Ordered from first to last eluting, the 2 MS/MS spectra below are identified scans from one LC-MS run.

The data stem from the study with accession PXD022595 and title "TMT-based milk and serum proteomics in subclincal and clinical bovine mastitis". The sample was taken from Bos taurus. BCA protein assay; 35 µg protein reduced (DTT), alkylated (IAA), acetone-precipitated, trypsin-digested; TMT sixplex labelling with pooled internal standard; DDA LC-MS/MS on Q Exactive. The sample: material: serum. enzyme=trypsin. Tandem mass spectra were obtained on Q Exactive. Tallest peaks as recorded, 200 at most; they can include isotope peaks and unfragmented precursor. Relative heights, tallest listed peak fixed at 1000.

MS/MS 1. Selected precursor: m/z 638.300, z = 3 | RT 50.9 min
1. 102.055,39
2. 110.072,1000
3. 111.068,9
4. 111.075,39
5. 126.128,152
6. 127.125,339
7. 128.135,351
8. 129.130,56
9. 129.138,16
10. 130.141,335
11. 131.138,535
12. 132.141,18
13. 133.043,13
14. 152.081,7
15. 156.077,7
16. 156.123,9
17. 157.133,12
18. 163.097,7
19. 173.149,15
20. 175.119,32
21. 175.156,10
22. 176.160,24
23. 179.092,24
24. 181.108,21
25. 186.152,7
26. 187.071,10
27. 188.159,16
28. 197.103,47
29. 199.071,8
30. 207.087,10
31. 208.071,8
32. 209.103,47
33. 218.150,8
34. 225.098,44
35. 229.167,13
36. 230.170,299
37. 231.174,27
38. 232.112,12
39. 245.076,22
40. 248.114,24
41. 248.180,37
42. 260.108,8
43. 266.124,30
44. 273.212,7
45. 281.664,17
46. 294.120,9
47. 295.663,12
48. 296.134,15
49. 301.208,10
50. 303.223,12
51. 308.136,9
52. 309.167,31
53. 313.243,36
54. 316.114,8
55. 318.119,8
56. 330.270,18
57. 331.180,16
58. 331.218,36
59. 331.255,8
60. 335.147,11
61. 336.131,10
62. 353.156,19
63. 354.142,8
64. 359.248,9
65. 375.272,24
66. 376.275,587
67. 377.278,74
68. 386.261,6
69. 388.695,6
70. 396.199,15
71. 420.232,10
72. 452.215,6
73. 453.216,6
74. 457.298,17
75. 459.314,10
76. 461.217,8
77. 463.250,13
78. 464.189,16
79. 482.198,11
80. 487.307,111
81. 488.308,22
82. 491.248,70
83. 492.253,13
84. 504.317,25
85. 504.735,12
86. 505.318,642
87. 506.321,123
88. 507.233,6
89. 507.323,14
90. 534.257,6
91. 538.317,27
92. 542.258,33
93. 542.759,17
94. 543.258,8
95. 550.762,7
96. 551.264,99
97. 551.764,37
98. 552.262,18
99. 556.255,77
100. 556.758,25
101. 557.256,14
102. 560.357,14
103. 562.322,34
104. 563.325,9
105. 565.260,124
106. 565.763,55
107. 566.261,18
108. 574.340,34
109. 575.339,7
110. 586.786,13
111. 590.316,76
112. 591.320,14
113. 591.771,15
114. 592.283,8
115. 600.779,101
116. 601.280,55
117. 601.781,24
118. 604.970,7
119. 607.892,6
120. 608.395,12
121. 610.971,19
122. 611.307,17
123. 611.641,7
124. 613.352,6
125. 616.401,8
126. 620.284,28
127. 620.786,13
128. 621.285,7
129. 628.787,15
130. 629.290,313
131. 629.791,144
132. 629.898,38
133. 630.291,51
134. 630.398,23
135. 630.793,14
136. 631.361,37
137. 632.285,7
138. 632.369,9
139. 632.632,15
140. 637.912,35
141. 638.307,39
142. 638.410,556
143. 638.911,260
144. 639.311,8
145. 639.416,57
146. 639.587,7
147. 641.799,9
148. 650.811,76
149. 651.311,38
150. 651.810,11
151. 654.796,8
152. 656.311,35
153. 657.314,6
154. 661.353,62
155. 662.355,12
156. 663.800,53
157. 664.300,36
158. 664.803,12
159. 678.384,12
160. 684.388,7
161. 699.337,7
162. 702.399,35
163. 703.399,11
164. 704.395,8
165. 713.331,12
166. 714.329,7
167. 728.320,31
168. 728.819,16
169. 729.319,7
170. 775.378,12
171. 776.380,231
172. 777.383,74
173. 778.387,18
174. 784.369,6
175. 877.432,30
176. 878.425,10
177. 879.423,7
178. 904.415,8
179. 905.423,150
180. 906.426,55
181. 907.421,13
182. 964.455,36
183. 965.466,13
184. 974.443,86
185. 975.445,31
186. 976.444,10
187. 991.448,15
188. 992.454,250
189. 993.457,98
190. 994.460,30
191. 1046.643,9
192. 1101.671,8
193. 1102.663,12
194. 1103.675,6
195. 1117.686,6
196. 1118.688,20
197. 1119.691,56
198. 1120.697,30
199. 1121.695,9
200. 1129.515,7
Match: [+229.1629]-TC[+57.0215]VADESHAGC[+47.9847]EK[+229.1629] - highly likely
Calculated mass: 1911.8708 Da
Bonds covered: 12 of 12
Precursor neutral mass: 1911.878 Da
Fragment assignments: 102.06 -> E immonium; 110.07 -> H immonium; 111.08 -> H immonium+i; 126.13 -> reporter ion; 127.13 -> reporter ion; 128.14 -> reporter ion; 129.13 -> reporter ion; 129.14 -> reporter ion; 130.14 -> reporter ion; 131.14 -> reporter ion; 132.14 -> reporter ion+i; 133.04 -> C(cam) immonium; 181.11 -> HA-CO internal; 187.07 -> AD internal; 197.10 -> SH-CO internal; 207.09 -> SH-H2O internal; 209.10 -> HA internal; 225.10 -> SH internal; 230.17 -> tag ion; 231.17 -> tag ion+i; 232.11 -> C[+57.0215]V-CO internal; 245.08 -> DE internal; 260.11 -> C[+57.0215]V internal; 266.12 -> HAG internal; 296.13 -> SHA internal; 303.22 -> a1; 316.11 -> ADE internal; 331.22 -> b1; 336.13 -> ESH-H2O internal; 353.16 -> SHAG internal; 354.14 -> ESH internal; 359.25 -> y1-NH3; 376.28 -> y1; 377.28 -> y1+i; 452.22 -> y6-H2O^2; 461.22 -> y6^2; 463.25 -> a2; 487.31 -> y2-H2O; 488.31 -> y2-H2O+i; 491.25 -> b2; 492.25 -> b2+i; 504.74 -> y7^2; 505.32 -> y2; 506.32 -> y2+i; 507.32 -> y2+2i; 556.26 -> b8-H2O^2; 556.76 -> b8-H2O^2+i; 557.26 -> b8-H2O^2+2i; 562.32 -> a3; 563.33 -> a3+i; 565.26 -> b8^2; 565.76 -> b8^2+i; 566.26 -> b8^2+2i; 590.32 -> b3; 591.32 -> b3+i; 591.77 -> b9-H2O^2; 600.78 -> b9^2; 601.28 -> b9^2+i; 601.78 -> b9^2+2i; 620.28 -> b10-H2O^2; 620.79 -> b10-H2O^2+i; 621.29 -> b10-H2O^2+2i; 629.29 -> b10^2; 629.79 -> b10^2+i; 630.29 -> b10^2+2i; 630.79 -> b10^2+3i; 656.31 -> y3; 657.31 -> y3+i; 661.35 -> b4; 662.36 -> b4+i; 713.33 -> y4; 714.33 -> y4+i; 776.38 -> b5; 777.38 -> b5+i; 778.39 -> b5+2i; 784.37 -> y5; 877.43 -> a6; 905.42 -> b6; 906.43 -> b6+i; 964.46 -> a7; 965.47 -> a7+i; 974.44 -> b7-H2O; 975.45 -> b7-H2O+i; 976.44 -> b7-H2O+2i; 992.45 -> b7; 993.46 -> b7+i; 994.46 -> b7+2i; 1129.52 -> b8

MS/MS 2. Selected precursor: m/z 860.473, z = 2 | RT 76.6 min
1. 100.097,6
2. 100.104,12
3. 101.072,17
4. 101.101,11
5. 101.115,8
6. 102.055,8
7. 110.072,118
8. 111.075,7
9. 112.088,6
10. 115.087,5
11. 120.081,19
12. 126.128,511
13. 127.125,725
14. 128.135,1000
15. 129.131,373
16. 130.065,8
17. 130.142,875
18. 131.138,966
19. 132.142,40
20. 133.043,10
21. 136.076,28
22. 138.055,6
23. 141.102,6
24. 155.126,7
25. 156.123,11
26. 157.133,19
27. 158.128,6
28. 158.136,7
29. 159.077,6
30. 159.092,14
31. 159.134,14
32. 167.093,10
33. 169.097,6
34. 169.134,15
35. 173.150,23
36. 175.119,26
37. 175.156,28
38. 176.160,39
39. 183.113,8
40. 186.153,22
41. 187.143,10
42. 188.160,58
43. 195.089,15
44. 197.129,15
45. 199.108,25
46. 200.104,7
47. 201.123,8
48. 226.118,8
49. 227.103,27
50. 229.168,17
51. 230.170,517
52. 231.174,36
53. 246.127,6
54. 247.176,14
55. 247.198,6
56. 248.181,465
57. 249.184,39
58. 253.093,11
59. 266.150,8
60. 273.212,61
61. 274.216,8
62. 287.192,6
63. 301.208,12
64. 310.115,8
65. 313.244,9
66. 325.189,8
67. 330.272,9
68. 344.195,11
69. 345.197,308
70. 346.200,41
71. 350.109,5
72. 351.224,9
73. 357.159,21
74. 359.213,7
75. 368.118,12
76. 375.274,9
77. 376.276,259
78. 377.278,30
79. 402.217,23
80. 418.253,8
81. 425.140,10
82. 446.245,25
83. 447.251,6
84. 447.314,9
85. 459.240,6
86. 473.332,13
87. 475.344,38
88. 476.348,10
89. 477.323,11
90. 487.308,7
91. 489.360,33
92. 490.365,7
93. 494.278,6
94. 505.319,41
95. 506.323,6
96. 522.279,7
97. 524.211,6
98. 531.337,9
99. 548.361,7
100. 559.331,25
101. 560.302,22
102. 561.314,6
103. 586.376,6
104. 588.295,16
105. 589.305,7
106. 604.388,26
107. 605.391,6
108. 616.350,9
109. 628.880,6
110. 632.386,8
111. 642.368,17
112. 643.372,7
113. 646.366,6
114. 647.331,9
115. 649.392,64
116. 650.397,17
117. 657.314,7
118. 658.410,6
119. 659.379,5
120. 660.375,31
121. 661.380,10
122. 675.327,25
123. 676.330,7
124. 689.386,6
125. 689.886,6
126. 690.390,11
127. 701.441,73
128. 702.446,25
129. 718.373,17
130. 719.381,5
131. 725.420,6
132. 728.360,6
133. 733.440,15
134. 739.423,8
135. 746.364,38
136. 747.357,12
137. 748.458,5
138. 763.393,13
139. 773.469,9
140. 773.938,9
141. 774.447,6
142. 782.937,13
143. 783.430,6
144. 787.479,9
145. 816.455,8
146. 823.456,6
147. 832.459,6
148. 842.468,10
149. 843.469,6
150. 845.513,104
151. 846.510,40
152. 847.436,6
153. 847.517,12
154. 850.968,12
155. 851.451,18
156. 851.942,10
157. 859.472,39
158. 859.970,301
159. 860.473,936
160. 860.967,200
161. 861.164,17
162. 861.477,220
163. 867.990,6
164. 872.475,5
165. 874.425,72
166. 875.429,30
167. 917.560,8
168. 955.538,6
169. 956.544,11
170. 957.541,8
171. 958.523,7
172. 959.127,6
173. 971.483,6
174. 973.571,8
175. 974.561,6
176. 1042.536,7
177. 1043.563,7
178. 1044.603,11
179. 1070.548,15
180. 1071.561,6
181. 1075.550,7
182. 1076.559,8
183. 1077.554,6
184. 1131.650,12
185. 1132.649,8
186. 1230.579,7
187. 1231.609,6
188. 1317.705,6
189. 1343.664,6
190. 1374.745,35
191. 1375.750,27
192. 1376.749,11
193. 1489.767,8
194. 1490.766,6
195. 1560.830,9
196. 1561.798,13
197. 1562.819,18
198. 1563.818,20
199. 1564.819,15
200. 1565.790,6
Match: [+229.1629]-N[+0.9840]GWSAQPVC[+57.0215]IK[+229.1629] as its M+1 isotope - highly likely
Calculated mass: 1717.9227 Da
Bonds covered: 10 of 10
Precursor neutral mass: 1718.931 Da (M+1 peak)
Fragment assignments: 101.07 -> Q immonium; 126.13 -> reporter ion; 127.13 -> reporter ion; 128.14 -> reporter ion; 129.13 -> reporter ion; 130.14 -> reporter ion; 131.14 -> reporter ion; 132.14 -> reporter ion+i; 133.04 -> C(cam) immonium; 159.09 -> W immonium; 230.17 -> tag ion; 231.17 -> tag ion+i; 325.19 -> QPV internal; 345.20 -> b1; 346.20 -> b1+i; 357.16 -> PVC[+57.0215] internal; 376.28 -> y1; 377.28 -> y1+i; 402.22 -> b2; 489.36 -> y2; 490.37 -> y2+i; 560.30 -> a3; 588.30 -> b3; 589.31 -> b3+i; 647.33 -> a4; 649.39 -> y3; 650.40 -> y3+i; 657.31 -> b4-H2O; 675.33 -> b4; 676.33 -> b4+i; 718.37 -> a5; 719.38 -> a5+i; 728.36 -> b5-H2O; 746.36 -> b5; 748.46 -> y4; 845.51 -> y5; 846.51 -> y5+i; 847.52 -> y5+2i; 850.97 -> precursor-H2O^2; 851.45 -> precursor-NH3^2; 859.97 -> precursor^2; 860.47 -> precursor^2+i; 860.97 -> precursor^2+2i; 874.43 -> b6; 875.43 -> b6+i; 956.54 -> y6-NH3; 957.54 -> y6-NH3+i; 971.48 -> b7; 973.57 -> y6; 1044.60 -> y7; 1070.55 -> b8; 1071.56 -> b8+i; 1131.65 -> y8; 1132.65 -> y8+i; 1230.58 -> b9; 1317.71 -> y9; 1343.66 -> b10; 1374.75 -> y10; 1375.75 -> y10+i; 1376.75 -> y10+2i